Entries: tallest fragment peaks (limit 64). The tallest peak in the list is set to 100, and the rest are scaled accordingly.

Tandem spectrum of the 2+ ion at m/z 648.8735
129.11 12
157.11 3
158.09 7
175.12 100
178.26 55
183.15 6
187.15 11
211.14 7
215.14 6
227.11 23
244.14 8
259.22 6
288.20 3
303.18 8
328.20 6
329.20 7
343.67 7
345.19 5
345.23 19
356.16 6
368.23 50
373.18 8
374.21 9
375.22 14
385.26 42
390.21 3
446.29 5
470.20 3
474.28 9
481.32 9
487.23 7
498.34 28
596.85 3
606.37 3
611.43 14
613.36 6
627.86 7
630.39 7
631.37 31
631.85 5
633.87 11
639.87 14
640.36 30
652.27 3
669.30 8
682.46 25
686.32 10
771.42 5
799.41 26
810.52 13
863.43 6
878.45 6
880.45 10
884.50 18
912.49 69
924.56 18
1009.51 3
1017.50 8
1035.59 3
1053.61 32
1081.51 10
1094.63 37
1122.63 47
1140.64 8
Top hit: SRENQAILPLR [99%]
Mods: none; Elemental formula: C55H97N19O17; Calculated monoisotopic mass: 1295.7310 Da; Bonds covered: 9 of 10; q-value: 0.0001; Source protein: DNA gyrase subunit B (gyrB, Q2KE90); Location: 449-459; Organism: Rhizobium etli
Fragment assignments:
* 175.12 = y1
* 288.20 = y2
* 385.26 = y3
* 498.34 = y4
* 611.43 = y5
* 682.46 = y6
* 810.52 = y7
* 924.56 = y8
* 1053.61 = y9
* 244.14 = b2
* 373.18 = b3
* 487.23 = b4
* 686.32 = b6
* 343.67 = b6(2+)
* 799.41 = b7
* 912.49 = b8
* 1122.63 = b10
* 157.11 = y1-18
* 158.09 = y1-17
* 368.23 = y3-17
* 481.32 = y4-17
* 1035.59 = y9-18
* 596.85 = y10-17(2+)
* 227.11 = b2-17
* 356.16 = b3-17
* 470.20 = b4-17
* 669.30 = b6-17
* 345.19 = a3
* 771.42 = a7
* 884.50 = a8
* 1094.63 = a10
* 639.87 = parent-18(2+)
* 640.36 = parent-17(2+)
* 183.15 = internal-LP-28
* 211.14 = internal-LP

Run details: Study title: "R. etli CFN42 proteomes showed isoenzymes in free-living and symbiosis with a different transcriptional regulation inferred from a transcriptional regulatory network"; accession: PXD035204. This one is from Rhizobium etli CFN 42. Comparative proteomics of Rhizobium etli CFN42 grown free-living for 6 h in ammonium-succinate minimal medium versus bacteroids isolated from Phaseolus vulgaris nodules at 18 days post-inoculation. Protein profiles were used to identify condition-specific isoenzymes and to infer transcriptional regulatory networks for each state. Conditions of this sample: strain: CFN42; material: free-living cells; setting: free-living culture; time: 6 h growth; medium: minimal medium with ammonium chloride and succinate. The digest was prepared with trypsin. Instrument and fragmentation method: LTQ, HCD.